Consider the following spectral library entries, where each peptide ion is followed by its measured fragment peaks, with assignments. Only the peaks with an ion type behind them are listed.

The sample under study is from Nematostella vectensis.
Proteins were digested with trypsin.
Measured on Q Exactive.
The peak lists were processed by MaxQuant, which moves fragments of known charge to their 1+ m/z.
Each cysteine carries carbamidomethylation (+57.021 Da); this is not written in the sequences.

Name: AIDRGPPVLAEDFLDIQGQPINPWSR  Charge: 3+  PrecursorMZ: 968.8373
325.186 6 PIN internal
376.187 6 DFL internal
545.283 45 y4
659.330 22 y5
806.447 25 b8
869.462 100 y7
919.532 16 b9
973.542 26 b10-NH3
990.573 9 b10
997.514 7 y8
1054.539 60 y9
1101.599 89 b11-H2O
1119.602 9 b11
1182.604 28 y10
1234.642 34 b12
1410.713 8 y12
1494.772 7 b14
1609.813 9 b15
1610.828 10 b15 M+1
P(correct): 99%

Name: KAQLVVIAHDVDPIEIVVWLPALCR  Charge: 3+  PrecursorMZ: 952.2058
211.144 5 PI internal
340.186 11 PIE internal
453.272 6 PIEI internal
540.351 7 b5
599.297 5 y5-NH3
616.323 84 y5
639.416 6 b6
729.407 36 y6
752.506 7 b7
915.485 100 y7
1014.555 76 y8
1075.627 11 b10
1113.622 40 y9
1226.707 17 y10
1271.706 7 b12-H2O
1289.719 67 b12
1355.749 19 y11
1386.773 11 b13
1471.867 7 a14
1499.862 18 b14
1600.902 7 a15
1628.898 91 b15
1680.912 5 y14
1741.981 69 b16
1841.052 48 b17
1940.121 24 b18
2126.204 7 b19
2239.278 6 b20
P(correct): 99%

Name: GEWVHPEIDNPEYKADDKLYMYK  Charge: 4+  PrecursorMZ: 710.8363
227.102 14 PE internal
237.134 13 VH internal
310.176 15 y2
408.195 16 LYM internal
423.212 31 WVH internal
604.279 18 y4
609.279 16 b5
717.359 13 y5
832.405 18 y13(2+)
960.484 28 y7
1063.483 14 b9
1146.547 20 y9
1177.521 16 b10
1437.704 27 y11
1663.802 37 y13
1777.838 16 y14
2215.030 31 y18-NH3
2232.052 100 y18
2352.092 28 y19-NH3
2369.108 41 y19
2637.229 25 y21-NH3
2654.252 66 y21
P(correct): 99%